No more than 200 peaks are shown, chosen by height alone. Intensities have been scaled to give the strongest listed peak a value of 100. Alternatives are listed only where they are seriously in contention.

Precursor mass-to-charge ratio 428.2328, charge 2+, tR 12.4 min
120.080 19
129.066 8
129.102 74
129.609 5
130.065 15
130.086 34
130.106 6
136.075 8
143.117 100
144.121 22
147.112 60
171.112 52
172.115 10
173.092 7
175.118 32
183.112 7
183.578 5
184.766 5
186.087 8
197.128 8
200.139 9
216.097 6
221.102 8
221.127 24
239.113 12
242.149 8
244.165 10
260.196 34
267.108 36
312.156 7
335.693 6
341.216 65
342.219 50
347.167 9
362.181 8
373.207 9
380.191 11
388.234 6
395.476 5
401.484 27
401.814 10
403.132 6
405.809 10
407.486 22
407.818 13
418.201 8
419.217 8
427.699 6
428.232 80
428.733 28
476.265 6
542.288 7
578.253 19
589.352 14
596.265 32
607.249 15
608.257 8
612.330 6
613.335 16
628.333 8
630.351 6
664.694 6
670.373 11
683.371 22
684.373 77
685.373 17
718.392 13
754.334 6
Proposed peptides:
* HEISELK [almost certain, 98%]
PTMs: none | Monoisotopic mass: 854.4498 Da | Explained intensity: 35% | Taxon: Caenorhabditis elegans
Explained peaks:
147.112,y1
260.196,y2
476.265,y4
589.352,y5
718.392,y6
267.108,b2
380.191,b3
596.265,b5
129.102,y1-H2O
130.086,y1-NH3
362.181,b3-H2O
578.253,b5-H2O
239.113,a2
428.232,prec 2+
428.733,prec 2+ iso1

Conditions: Organism: Caenorhabditis elegans. Protein digestion was performed with trypsin. MS2 spectra: HCD, acquired on Orbitrap Exploris 480.